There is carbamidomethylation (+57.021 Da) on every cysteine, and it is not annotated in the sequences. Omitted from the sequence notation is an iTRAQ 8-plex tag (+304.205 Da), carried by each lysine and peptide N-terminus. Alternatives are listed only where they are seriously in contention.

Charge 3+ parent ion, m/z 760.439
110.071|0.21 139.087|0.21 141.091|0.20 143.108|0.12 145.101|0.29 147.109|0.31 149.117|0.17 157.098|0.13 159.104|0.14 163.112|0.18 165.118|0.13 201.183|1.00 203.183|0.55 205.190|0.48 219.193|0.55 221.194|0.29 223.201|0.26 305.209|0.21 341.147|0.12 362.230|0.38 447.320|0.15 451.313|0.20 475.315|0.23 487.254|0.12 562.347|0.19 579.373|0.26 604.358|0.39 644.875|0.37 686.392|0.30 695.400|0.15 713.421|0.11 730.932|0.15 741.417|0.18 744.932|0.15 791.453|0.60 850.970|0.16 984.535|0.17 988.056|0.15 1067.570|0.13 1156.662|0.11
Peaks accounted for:
y1 451.313
y2 579.373
y4 791.453
b1 362.230
b2 475.315
b3 604.358
b4 741.417
b6++ 644.875
b7++ 695.400
b8++ 744.932
b10++ 850.970
y2-NH3 562.347
b7-H2O++ 686.392
a2 447.320
a4 713.421
int. PDQ 341.147
H immonium 110.071
intact tag 305.209
Rank 1: GLEHKDTVPDQK
Match probability: 0.99
Close rivals: none found
Theoretical neutral mass: 2278.3049 Da; Intensity explained: 43%; Bond coverage: 9 of 11; Precursor neutral mass: 2278.295 Da

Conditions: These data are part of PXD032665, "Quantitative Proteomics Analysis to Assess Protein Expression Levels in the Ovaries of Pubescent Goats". The sample derives from Capra hircus. Experimental condition: strain: Anhui white goat; material: ovary; itraq mix: prepubertal and pubertal ovaries. The digest was prepared with trypsin. Which instrument? Q Exactive HF.